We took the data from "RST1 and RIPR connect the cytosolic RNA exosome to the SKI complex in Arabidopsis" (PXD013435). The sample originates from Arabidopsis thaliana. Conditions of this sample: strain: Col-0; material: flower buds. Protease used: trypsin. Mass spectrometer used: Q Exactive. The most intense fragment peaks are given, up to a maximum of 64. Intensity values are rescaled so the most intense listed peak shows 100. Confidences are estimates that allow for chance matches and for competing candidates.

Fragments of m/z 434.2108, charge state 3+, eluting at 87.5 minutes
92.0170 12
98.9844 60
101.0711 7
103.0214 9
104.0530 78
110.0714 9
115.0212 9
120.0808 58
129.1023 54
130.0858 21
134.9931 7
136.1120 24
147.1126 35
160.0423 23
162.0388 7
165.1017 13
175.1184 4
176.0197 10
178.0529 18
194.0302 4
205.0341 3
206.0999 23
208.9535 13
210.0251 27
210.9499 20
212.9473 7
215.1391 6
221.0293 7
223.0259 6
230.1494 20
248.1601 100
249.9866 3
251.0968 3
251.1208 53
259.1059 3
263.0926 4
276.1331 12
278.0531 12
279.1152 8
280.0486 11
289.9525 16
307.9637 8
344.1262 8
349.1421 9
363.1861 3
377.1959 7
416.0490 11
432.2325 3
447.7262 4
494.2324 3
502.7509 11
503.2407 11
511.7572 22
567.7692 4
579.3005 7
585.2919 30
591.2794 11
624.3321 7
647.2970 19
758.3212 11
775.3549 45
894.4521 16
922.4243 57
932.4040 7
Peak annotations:
  101.0711 Imm-Q
  104.0530 Imm-M
  120.0808 Imm-F
  129.1023 y1-H2O
  130.0858 y1-NH3
  147.1126 y1
  230.1494 y2-H2O
  248.1601 y2
  251.1208 a2
  276.1331 int. FQ
  279.1152 b2
  344.1262 int. PMD
  363.1861 y3
  432.2325 int. QFR
  447.7262 y7++
  494.2324 y4
  502.7509 y8-H2O++
  503.2407 y8-NH3++
  511.7572 y8++
  579.3005 int. FQFR
  585.2919 y9++
  591.2794 y5
  894.4521 y7
First choice: MFQFRPMDTK
Certainty: 99%
Calculated mass: 1299.6104 Da | Error: +0.1 ppm | Share of listed intensity explained: 51% | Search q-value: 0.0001 | Measured neutral mass: 1299.611 Da | Order not shown by the fragments: F4-R5